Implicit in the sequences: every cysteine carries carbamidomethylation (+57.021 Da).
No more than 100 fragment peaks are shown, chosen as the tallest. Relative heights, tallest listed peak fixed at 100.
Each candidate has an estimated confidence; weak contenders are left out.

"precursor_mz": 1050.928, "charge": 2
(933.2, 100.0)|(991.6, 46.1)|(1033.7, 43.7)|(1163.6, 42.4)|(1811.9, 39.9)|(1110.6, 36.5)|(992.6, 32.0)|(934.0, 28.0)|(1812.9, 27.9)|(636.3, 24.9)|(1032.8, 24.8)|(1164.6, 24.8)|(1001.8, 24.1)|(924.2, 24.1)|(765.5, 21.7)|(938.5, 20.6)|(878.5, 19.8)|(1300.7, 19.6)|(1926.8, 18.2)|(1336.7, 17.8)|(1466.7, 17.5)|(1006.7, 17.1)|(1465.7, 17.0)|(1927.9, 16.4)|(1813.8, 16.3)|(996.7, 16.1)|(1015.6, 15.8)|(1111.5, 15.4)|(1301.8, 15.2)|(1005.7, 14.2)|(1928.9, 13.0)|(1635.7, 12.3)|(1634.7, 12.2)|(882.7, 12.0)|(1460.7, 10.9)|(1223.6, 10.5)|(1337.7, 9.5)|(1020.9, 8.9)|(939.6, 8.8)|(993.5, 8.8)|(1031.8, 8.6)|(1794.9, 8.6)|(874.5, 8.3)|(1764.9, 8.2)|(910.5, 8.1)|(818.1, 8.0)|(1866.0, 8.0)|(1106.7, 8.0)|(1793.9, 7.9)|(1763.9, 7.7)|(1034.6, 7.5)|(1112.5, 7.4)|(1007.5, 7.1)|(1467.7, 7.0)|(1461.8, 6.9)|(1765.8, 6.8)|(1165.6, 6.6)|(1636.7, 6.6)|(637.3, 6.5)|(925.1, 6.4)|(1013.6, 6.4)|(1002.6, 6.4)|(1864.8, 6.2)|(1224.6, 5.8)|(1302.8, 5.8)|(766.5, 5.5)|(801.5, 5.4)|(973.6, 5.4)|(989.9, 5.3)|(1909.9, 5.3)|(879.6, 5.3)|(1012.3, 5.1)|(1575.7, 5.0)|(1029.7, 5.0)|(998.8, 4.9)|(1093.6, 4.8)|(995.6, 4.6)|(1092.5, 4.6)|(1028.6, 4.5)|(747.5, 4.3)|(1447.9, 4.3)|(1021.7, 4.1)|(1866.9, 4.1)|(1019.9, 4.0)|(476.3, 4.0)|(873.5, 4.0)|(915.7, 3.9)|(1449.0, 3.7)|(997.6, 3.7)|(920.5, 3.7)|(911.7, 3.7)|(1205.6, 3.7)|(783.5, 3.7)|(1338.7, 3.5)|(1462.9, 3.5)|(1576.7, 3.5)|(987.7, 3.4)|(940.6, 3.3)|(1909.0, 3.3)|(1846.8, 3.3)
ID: (ac)-MASGSCQGCEEDEETLKK, probability 90%
Formula: C81H133N23O36S3
Calculated monoisotopic mass: 2099.8446 Da
Share of listed intensity explained: 22%
Organism: Homo sapiens
Matched peaks: 991.6 -> y8; 1110.6 -> b10; 992.6 -> y8 M+1; 636.3 -> b6; 1926.8 -> a17; 1465.7 -> y12; 1927.9 -> y17; 1111.5 -> b10 M+1; 1928.9 -> y17 M+1; 1337.7 -> y11; 637.3 -> b6 M+1; 973.6 -> y8-H2O; 1909.9 -> y17-H2O; 1093.6 -> b10-NH3; 1092.5 -> b10-H2O; 747.5 -> y6; 476.3 -> b5; 1338.7 -> y11 M+1

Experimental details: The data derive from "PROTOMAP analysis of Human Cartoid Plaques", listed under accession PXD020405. The sample was taken from Homo sapiens. 100 µg protein extract separated on 10% SDS-PAGE; each lane cut into 22 bands, in-gel trypsin digestion; label-free LC-MS/MS on LTQ or LTQ Orbitrap Velos. Experimental condition: material: carotid atherosclerotic plaque tissue; clinical group: carotid atherosclerosis; method: SDS-PAGE in-gel tryptic digest, label-free LC-MS/MS; fraction: gel band 8. Protease used: trypsin. Precursors were fragmented using CID. Fragment m/z values are accurate only to about 0.5.